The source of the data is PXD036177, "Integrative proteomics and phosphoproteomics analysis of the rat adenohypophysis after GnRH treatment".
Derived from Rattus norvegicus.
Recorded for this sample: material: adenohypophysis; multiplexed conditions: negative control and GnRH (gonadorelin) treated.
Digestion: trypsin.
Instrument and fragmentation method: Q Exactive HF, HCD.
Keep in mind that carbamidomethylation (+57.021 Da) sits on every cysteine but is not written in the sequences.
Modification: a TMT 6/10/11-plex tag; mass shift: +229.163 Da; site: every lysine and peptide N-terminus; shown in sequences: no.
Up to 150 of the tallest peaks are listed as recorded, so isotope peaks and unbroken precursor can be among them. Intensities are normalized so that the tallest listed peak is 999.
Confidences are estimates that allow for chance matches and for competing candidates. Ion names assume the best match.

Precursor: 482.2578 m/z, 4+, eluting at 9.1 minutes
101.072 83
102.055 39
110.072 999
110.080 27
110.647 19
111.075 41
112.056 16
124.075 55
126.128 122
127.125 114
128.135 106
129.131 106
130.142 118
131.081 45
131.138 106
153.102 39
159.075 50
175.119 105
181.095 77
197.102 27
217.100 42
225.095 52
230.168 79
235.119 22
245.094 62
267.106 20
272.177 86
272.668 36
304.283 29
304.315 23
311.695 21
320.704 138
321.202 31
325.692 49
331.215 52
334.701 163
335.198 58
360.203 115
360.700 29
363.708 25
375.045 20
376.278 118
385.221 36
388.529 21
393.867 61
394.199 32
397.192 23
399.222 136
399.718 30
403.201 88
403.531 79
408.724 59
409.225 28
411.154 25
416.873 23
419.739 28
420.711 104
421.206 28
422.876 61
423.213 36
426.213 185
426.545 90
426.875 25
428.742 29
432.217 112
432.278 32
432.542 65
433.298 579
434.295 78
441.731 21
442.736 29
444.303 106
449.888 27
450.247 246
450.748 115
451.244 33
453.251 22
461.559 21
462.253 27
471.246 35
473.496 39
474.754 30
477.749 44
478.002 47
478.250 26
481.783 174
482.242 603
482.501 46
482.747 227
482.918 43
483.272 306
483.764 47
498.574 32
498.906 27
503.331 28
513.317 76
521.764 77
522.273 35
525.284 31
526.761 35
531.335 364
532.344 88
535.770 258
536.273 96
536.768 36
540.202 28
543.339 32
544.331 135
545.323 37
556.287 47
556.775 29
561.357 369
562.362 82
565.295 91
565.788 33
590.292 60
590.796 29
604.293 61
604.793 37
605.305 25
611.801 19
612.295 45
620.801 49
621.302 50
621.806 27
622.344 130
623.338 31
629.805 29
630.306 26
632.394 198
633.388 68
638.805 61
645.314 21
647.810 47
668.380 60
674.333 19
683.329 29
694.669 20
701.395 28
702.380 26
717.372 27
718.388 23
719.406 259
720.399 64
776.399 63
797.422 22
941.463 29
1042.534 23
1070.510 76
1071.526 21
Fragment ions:
  110.072 imm. H
  433.298 y2
  561.357 y3
  531.335 b3
  535.770 b8^2+
  632.394 y4
  334.701 b4^2+
  399.222 b5^2+
  544.331 y3-17
  126.128 reporter
  376.278 y1
  130.142 reporter
  127.125 reporter
  432.217 b10^3+
  444.303 b2
  131.138 reporter
  129.131 reporter
  128.135 reporter
  536.273 b8^2+ isotope
  565.295 y9^2+
  403.201 b9^3+
  101.072 imm. Q
  562.362 y3 isotope
  230.168 intact tag
  403.531 b9^3+ isotope
  1070.510 b8
  513.317 b3-18
  604.293 b9^2+
  638.805 b10-18^2+
  668.380 b4
  331.215 b1
  621.302 y10-17^2+
  159.075 int. SA
  620.801 y10-18^2+
  325.692 b4-18^2+
  556.287 y9-18^2+
  478.002 parent-17^4+
  647.810 b10^2+
  131.081 int. SA-28
  477.749 parent-18^4+
  111.075 imm. H isotope
  102.055 imm. E
  604.793 b9^2+ isotope
  272.668 y3-17^2+
  471.246 b7^2+
  526.761 b8-18^2+
  498.574 b12^3+
  556.775 y9-17^2+
  683.329 b11^2+
  442.736 b6^2+
  428.742 y6^2+
  629.805 y10^2+
  419.739 y6-18^2+
  503.331 a3
  498.906 b12^3+ isotope
  621.806 y10-17^2+ isotope
  630.306 y10^2+ isotope
  478.250 parent-17^4+ isotope
  1042.534 y8
  797.422 b5
  267.106 int. HE
  674.333 b11-18^2+
Best match: TISHESGEHSAQGK 99%
Molecular formula: C75[13C]8H134N22[15N]2O28; Cleavages seen: 13 of 13; From protein: Endomucin (Emcn, Q6AY82); Taxon: Rattus norvegicus; Order taken from the database: none